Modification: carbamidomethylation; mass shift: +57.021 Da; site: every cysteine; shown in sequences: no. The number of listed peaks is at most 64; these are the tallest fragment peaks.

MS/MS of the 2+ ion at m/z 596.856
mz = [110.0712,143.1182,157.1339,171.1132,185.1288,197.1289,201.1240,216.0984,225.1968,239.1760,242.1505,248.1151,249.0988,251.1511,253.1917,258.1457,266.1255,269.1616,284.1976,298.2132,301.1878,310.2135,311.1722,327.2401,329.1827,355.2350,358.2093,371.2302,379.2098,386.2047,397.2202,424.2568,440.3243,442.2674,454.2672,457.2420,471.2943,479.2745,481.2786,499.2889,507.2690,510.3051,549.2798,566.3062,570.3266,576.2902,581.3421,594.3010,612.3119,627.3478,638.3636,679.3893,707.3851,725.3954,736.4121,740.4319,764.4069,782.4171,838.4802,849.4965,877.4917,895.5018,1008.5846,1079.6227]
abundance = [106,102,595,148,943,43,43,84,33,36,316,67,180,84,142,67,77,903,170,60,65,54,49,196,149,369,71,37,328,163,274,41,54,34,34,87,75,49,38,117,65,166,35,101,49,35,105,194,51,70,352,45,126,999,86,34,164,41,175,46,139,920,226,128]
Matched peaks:
mz,ion
110.0712,imm H
143.1182,internal-IG-CO
157.1339,a2
171.1132,internal-IG
185.1288,b2
201.1240,internal-IS
216.0984,internal-SGA
242.1505,internal-IQ
251.1511,y2-H2O
258.1457,internal-GIS
266.1255,internal-QH
269.1616,y2
284.1976,internal-IGI
298.2132,b3
311.1722,y6-NH3 2+
327.2401,a4
329.1827,internal-ISGA
355.2350,b4
371.2302,internal-IGIS
379.2098,y3-H2O
397.2202,y3
510.3051,y4
581.3421,y5
638.3636,y6
707.3851,y7-H2O
725.3954,y7
838.4802,y8
877.4917,y9-H2O
895.5018,y9
1008.5846,y10
1079.6227,y11
Candidate peptides: {"IAIGISGAIQHL": "99%"}
Modified residues: none
Formula: C54H93N15O15
Calculated monoisotopic mass: 1191.6976 Da
Source protein: Probable electron transfer flavoprotein subunit alpha, mitochondrial (F27D4.1, Q93615)
Residues: 277-288
Order taken from the database: H11-L12

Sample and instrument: This sample is of Caenorhabditis elegans origin. The sample: strain: syp-4::ha(ie29); gfp::cosa-1(meIs8); genotype: HA-tagged SYP-4, GFP-tagged COSA-1; material: meiotic nuclei from germline; time: young adult (48 hours after L1); medium: peptone-enriched nematode growth medium with E. coli OP50; treatment: bait: anti-HA antibody (SYP-4::HA); extract: anti-HA immunoprecipitation, in-gel digestion. Proteins were subjected to digestion with chymotrypsin.